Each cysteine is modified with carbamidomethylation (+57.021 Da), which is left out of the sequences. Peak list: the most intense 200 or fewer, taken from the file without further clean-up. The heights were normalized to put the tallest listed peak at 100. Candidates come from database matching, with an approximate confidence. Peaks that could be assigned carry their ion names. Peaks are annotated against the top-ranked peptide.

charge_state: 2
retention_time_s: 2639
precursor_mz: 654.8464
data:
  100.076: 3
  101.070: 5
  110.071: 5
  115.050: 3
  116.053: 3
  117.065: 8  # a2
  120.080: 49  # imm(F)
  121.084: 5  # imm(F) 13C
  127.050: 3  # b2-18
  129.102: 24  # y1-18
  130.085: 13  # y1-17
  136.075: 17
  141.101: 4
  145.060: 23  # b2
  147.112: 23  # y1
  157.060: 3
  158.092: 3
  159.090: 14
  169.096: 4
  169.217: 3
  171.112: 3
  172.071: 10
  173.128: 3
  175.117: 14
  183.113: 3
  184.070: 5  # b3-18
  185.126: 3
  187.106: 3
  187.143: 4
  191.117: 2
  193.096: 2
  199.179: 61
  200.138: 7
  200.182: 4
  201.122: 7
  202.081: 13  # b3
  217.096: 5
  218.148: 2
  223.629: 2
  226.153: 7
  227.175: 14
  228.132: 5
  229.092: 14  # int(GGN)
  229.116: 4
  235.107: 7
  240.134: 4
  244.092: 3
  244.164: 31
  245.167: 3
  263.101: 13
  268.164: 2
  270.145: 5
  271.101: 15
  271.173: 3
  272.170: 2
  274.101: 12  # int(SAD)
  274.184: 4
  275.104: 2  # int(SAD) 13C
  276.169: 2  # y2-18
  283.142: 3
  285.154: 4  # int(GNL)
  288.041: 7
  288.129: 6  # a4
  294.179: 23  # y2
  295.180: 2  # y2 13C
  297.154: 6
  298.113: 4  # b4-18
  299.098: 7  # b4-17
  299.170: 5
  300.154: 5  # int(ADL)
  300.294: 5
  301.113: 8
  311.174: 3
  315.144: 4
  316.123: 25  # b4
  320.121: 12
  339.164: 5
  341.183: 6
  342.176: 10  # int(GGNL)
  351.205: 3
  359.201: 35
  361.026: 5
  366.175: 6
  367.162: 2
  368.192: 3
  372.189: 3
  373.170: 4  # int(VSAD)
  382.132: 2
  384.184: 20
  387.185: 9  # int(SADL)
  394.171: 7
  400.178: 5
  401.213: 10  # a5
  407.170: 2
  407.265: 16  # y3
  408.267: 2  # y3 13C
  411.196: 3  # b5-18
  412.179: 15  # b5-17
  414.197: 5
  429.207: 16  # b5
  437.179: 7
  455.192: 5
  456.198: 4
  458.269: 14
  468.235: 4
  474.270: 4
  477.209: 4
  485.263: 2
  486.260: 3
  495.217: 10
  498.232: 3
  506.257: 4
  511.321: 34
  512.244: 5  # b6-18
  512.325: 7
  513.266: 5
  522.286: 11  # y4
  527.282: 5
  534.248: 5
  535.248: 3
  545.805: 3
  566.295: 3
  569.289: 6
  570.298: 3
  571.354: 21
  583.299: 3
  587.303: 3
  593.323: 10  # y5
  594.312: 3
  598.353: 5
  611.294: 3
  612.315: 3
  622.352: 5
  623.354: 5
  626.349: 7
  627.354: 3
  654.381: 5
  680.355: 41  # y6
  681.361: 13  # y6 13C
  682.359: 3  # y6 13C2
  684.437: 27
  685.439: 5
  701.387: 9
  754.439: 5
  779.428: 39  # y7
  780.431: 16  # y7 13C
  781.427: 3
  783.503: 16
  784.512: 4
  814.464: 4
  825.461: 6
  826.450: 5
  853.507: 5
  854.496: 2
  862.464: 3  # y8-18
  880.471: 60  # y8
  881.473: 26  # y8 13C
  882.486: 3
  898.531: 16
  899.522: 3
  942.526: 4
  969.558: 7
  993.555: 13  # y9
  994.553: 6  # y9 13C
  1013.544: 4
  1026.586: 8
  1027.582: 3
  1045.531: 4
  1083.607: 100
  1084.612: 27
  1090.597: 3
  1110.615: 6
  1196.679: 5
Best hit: SGGNLTVSADLFK [99%]
Chemical formula: C57H93N15O20
Theoretical neutral mass: 1307.6721 Da
Precursor error: +4.7 ppm
Intensity explained: 38%
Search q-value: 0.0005
Further peaks fit a co-eluting peptide: IIGGADVILVPSR (2+), giving y1 175.117, b2 227.175, y3 359.201, y4 458.269, b6 527.282, y5 571.354, b7 626.349, y6 684.437, y7 783.503, y8 898.531, y10 1026.586, y11 1083.607

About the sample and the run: The protease here was trypsin. MS used: Q Exactive HF-X.